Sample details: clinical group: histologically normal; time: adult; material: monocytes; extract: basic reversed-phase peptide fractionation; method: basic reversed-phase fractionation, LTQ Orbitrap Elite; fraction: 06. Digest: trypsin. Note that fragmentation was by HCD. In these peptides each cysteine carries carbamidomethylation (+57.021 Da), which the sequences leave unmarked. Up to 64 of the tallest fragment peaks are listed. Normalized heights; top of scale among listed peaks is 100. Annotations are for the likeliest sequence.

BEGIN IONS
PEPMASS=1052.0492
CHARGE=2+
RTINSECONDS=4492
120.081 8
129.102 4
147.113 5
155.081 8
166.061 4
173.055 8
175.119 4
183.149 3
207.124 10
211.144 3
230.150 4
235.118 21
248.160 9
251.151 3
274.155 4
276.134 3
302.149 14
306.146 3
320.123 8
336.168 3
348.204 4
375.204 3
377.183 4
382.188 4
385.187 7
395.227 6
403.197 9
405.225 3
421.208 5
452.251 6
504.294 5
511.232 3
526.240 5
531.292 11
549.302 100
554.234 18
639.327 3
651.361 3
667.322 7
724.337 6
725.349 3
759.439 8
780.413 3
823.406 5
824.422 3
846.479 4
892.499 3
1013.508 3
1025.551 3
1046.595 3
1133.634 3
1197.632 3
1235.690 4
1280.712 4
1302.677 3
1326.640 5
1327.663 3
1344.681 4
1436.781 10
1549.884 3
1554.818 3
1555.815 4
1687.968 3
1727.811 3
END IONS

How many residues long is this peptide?
It contains 19 residues.

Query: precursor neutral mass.
Neutral mass: 2102.084 Da; formula: (m/z − 1.00728) × 2.

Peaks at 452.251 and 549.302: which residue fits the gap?
They sit 97.051 apart, and that matches proline (P) (residue mass 97.053).

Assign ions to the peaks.
147.113 y1; 248.160 y2; 395.227 y3; 452.251 y4; 549.302 y5; 759.439 y7; 846.479 y8; 1046.595 y10; 1133.634 y11; 1280.712 y12; 1436.781 y14; 1549.884 y15; 892.499 y17++; 173.055 b1; 320.123 b2; 554.234 b4; 667.322 b5; 724.337 b6; 823.406 b7; 1344.681 b12; 1554.818 b14; 129.102 y1-H2O; 230.150 y2-H2O; 531.292 y5-H2O; 1326.640 b12-H2O; 526.240 a4; 639.327 a5; 155.081 internal-PG; 183.149 internal-PI-CO; 207.124 internal-PH-CO; 211.144 internal-PI; 235.118 internal-PH; 251.151 internal-HL; 302.149 internal-PGF; 306.146 internal-GFT; 348.204 internal-PHL; 382.188 internal-FPH; 403.197 internal-PGFT; 405.225 internal-PHLG; 421.208 internal-VFSS; 504.294 internal-PHLGV; 651.361 internal-PHLGVF; 120.081 imm F; 1555.815 b14 M+1

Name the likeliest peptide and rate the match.
[Carbamyl]-EFPHLGVFSSLSPIPGFTK
Reliability: 0.99

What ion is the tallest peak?
The peak at m/z 549.302 is y5: the last 5 residues (PGFTK), charge 1+.